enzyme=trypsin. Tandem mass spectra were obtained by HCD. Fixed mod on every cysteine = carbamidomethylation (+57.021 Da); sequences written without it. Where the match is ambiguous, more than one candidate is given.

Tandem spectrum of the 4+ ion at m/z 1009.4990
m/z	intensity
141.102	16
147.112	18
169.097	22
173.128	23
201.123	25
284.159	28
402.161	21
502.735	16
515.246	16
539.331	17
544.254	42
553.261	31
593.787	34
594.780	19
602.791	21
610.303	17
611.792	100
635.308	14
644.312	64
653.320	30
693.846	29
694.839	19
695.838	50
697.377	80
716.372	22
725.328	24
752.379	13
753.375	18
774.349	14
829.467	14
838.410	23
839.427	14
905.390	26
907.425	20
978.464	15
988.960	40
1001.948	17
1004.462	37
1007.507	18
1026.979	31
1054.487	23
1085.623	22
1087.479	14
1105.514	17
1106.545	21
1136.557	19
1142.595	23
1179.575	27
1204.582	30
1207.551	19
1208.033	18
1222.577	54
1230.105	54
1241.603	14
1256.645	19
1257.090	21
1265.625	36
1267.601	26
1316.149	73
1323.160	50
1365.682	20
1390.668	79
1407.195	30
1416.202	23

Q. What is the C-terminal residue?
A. Lysine (K).

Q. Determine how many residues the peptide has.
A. The peptide is 38 residues long.

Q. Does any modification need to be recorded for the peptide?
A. Modifications to report: none.

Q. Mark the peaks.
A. 611.792 y12++ | 1390.668 y14 | 1316.149 y25++ | 644.312 b12-H2O++ | 1222.577 y12 | 1230.105 y23++ | 1323.160 b24++ | 695.838 y14++ | 544.254 b10-H2O++ | 1004.462 b9 | 1265.625 y24++ | 593.787 b11-H2O++ | 553.261 b10++ | 653.320 b12++ | 1204.582 b11 | 1407.195 b26++ | 693.846 b13-H2O++ | 1179.575 y22++ | 905.390 b8 | 201.123 int VT | 725.328 y7 | 173.128 int VT-CO | 1054.487 y10 | 838.410 y8 | 1416.202 y27++ | 169.097 int PA | 602.791 b11++ | 1257.090 y24-NH3++ | 1365.682 y26++ | 753.375 b14++ | 1007.507 y19++ | 147.112 y1 | 610.303 y6 | 1105.514 b10 | 141.102 int PA-CO | 502.735 b9++ | 839.427 b16++ | 774.349 b7 | 752.379 y15++

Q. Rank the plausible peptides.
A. VRSPSSCMVTVTVTATSEQPHIYIPAPASELDSSSTTK, 99%